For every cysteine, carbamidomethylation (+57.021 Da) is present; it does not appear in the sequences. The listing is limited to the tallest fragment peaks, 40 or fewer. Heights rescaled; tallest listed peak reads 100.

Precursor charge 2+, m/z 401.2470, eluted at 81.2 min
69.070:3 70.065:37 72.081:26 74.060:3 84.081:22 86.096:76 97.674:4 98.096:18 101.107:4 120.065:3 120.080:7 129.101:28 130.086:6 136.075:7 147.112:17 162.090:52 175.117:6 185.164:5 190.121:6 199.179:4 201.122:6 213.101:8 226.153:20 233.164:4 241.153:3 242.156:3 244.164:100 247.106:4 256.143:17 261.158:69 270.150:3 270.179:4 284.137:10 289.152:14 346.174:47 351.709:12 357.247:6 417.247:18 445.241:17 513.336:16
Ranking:
#1 (+26)-VYGVIPK, 90%
Mass error: -0.2 ppm
Explained intensity: 77%
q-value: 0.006
From protein: Ribonuclease T2 (RNASET2, O00584)
Protein positions: 175-181
Neutral mass: 800.479 Da
What each peak is: immonium P at 70.065 | immonium V at 72.081 | immonium K-NH3 at 84.081 | immonium L/I at 86.096 | a1 at 98.096 | immonium K at 101.107 | y1-H2O at 129.101 | y1-NH3 at 130.086 | immonium Y at 136.075 | y1 at 147.112 | y2-H2O at 226.153 | y2 at 244.164 | a2 at 261.158 | int(GVI) at 270.179 | b2 at 289.152 | b3 at 346.174 | y3 at 357.247 | a4 at 417.247 | b4 at 445.241 | y5 at 513.336

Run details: The sample originates from Homo sapiens. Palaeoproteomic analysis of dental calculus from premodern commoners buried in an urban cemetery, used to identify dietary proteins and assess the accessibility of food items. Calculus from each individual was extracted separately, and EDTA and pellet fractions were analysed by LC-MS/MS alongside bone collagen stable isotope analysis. The enzyme used for digestion was trypsin. Acquired on Q Exactive Plus with HCD.